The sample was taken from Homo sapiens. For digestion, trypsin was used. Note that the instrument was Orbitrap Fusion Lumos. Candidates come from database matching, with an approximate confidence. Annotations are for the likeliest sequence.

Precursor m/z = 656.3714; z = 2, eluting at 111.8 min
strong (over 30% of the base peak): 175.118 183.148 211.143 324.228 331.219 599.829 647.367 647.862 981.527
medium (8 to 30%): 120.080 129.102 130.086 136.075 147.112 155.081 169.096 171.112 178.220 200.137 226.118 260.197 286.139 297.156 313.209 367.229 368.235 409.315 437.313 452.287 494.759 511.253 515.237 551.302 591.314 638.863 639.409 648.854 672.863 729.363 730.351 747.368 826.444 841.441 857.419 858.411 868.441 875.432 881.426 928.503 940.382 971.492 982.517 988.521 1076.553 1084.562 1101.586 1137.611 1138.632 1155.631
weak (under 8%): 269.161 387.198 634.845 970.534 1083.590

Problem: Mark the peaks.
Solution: {"175.12": "y(1)", "183.15": "a(2)", "211.14": "b(2)", "313.21": "y(2)-H2O", "324.23": "b(3)", "331.22": "y(2)", "409.32": "a(4)", "437.31": "b(4)", "452.29": "internal PLLQ", "494.76": "y(8)++", "551.30": "y(9)++", "591.31": "y(10)-NH3++", "599.83": "y(10)++", "647.37": "parent-H2O++", "647.86": "parent-NH3++", "729.36": "y(6)-H2O", "730.35": "y(6)-NH3", "747.37": "y(6)", "857.42": "y(7)-H2O", "858.41": "y(7)-NH3", "875.43": "y(7)", "971.49": "y(8)-NH3", "981.53": "b(9)", "988.52": "y(8)", "1083.59": "y(9)-H2O", "1084.56": "y(9)-NH3", "1101.59": "y(9)", "1137.61": "b(10)"}

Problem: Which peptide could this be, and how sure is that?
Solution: LPLLQAETDRR
Confidence in the match: 0.99

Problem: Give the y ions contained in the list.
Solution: y1, y2, y6, y7, y8, y9 and y10.

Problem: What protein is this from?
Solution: NADH dehydrogenase [ubiquinone] 1 alpha subcomplex subunit 13 (NDUFA13, Q9P0J0), residues 72 to 82.

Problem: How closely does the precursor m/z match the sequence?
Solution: Against the calculated m/z of 656.3726, the error is -1.8 ppm.